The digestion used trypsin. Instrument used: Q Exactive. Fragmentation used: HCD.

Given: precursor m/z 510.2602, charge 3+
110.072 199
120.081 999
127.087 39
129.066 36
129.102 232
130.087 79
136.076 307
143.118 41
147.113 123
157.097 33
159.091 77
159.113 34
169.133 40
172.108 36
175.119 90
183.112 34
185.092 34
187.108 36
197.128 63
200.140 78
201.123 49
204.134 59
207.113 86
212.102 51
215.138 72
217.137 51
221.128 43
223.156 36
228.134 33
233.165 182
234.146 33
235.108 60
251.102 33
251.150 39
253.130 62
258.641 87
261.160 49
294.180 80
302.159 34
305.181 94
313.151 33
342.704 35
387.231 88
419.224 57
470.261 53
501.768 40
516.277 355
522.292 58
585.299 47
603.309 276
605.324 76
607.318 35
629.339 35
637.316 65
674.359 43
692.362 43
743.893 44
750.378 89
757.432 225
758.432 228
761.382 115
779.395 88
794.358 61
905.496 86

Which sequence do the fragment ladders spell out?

Given a precursor m/z of 510.2602 and a charge of 3+, the neutral mass equals 1527.759 Da.

Start at 19.018 (water plus a proton) and follow the y series from the C-terminus:
y1 147.113: +128.095 = K
y2 204.134: +57.021 = G
y3 305.181: +101.047 = T
y4 419.224: +114.043 = N
y5 516.277: +97.053 = P
y6 603.309: +87.032 = S
y7 750.378: +147.069 = F
From: last y ion; to: whole peptide (MH+); difference: 778.39 = a stretch of undetermined residues

b ions read from the N-terminal end; the starting point is a proton (1.007):
b? 605.324: +604.317 = a stretch of undetermined residues
b? 692.362: +87.038 = S
b? 779.395: +87.033 = S

Partial sequence: [604.317 Da]SSFSPNTGK.

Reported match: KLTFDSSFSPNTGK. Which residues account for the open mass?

604.317 = KLTFD (calculated 604.322)
Its calculated mass is 1527.757 Da, and the precursor gives 1527.759.

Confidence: high, 99%
Ion assignments:
- 120.08: immonium F
- 129.10: y(1)-H2O
- 130.09: y(1)-NH3
- 147.11: y(1)
- 157.10: int SP-CO
- 185.09: int SP
- 187.11: y(2)-NH3
- 197.13: int LT-H2O
- 204.13: y(2)
- 207.11: int SF-CO
- 212.10: int PN
- 215.14: int LT
- 235.11: int SF
- 258.64: y(5)^2
- 302.16: y(6)^2
- 305.18: y(3)
- 313.15: int PNT
- 419.22: y(4)
- 516.28: y(5)
- 585.30: y(6)-H2O
- 603.31: y(6)
- 605.32: b(5)
- 692.36: b(6)
- 750.38: y(7)
- 761.38: b(7)-H2O
- 779.40: b(7)